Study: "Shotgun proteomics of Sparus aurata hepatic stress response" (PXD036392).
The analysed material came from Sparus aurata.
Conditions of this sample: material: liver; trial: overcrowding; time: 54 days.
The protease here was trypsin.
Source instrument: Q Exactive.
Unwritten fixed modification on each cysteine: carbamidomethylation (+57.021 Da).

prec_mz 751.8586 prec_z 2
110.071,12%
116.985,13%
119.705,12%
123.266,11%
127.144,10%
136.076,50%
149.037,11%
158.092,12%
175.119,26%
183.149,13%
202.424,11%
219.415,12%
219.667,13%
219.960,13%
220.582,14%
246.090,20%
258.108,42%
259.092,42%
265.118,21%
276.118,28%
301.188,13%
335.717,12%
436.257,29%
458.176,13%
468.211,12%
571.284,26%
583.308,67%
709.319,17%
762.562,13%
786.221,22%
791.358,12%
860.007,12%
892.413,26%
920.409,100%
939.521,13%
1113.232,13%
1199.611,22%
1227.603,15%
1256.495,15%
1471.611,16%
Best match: VERADGYEPPIQE 0.80
Annotation:
| m/z | ion |
|---|---|
| 136.076 | imm Y |
| 258.108 | y2-H2O |
| 259.092 | y2-NH3 |
| 276.118 | y2 |
| 436.257 | internal PPIQ |
| 571.284 | b5 |
| 583.308 | y5 |
| 791.358 | b7 |
| 892.413 | a8 |
| 920.409 | b8 |
| 1199.611 | a11 |
| 1227.603 | b11 |